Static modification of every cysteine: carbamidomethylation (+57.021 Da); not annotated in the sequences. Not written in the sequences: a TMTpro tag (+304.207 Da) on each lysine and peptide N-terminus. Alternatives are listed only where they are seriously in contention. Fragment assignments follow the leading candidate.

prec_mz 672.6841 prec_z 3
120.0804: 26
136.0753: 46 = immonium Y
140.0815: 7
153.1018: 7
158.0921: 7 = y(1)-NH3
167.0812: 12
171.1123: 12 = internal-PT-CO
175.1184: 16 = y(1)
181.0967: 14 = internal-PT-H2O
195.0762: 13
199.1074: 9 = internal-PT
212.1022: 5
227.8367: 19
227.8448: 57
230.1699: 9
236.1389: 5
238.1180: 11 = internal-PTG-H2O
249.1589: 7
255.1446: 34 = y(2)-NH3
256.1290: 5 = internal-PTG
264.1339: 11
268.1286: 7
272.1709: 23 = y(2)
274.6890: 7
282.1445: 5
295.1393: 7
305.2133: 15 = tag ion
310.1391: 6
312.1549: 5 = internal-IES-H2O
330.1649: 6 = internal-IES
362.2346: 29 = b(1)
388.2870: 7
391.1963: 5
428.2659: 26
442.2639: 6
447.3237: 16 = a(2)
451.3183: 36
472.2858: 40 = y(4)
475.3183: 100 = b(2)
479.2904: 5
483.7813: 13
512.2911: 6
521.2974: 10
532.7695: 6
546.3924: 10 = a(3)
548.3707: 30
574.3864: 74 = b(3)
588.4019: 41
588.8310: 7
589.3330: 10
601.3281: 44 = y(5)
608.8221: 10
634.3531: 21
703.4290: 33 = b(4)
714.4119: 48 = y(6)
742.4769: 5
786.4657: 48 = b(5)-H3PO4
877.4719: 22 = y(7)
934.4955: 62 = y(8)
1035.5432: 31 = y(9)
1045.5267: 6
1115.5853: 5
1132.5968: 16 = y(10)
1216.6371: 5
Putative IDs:
* GLVET[Phospho]PTGYIESLPR [secure, 99%]
Formula: C81[13C]7H144N19[15N]2O30P
Monoisotopic mass: 2015.0301 Da
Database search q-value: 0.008
Species: Homo sapiens

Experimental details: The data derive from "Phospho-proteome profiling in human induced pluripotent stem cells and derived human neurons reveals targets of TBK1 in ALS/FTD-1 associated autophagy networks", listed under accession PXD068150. The sample analysed here came from Homo sapiens. Cell pellets lysed in guanidine HCl, reduced, alkylated, LysC/trypsin digested, TMTpro 18-plex labelled and pooled; TiO2 phosphopeptide enrichment with flow-through kept; high-pH reversed-phase fractionation; Orbitrap LC-MS/MS with HCD MS2. Recorded for this sample: method: TMTpro 18-plex, Orbitrap HCD MS2. Peptides were generated by digestion with trypsin. MS2 fragmentation method: HCD.